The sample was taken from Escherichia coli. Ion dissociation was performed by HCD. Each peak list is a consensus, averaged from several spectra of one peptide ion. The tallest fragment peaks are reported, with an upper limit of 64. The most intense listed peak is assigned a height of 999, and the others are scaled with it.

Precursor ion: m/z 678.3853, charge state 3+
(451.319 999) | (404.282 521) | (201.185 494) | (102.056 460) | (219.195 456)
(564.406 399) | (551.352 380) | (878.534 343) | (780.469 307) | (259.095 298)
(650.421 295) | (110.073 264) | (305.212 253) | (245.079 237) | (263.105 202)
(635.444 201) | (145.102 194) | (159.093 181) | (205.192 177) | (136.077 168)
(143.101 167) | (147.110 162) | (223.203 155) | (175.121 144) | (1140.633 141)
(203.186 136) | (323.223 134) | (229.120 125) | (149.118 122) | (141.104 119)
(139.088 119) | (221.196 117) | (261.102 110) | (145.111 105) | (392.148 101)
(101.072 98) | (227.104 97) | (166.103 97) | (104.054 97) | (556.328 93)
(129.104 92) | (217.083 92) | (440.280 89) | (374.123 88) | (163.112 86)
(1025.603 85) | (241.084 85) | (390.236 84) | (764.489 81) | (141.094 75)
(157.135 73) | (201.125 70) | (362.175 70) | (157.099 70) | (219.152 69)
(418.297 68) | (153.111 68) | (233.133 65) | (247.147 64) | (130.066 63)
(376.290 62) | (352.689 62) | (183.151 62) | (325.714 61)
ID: [iTRAQ8plex]-VFVEVFDEEALK[iTRAQ8plex] 99%
Mods: an iTRAQ 8-plex tag on the N-terminus and an iTRAQ 8-plex tag on K12
Chemical formula: C81[13C]14H149N19[15N]2O27
Organism: Escherichia coli
Ions assigned:
* 451.319 = y1
* 564.406 = y2
* 635.444 = y3
* 764.489 = y4
* 404.282 = b1
* 551.352 = b2
* 650.421 = b3
* 878.534 = b5
* 1025.603 = b6
* 1140.633 = b7
* 376.290 = a1
* 362.175 = internal VFD
* 374.123 = internal DEE
* 392.148 = internal FDE
* 102.056 = E immonium
* 305.212 = whole tag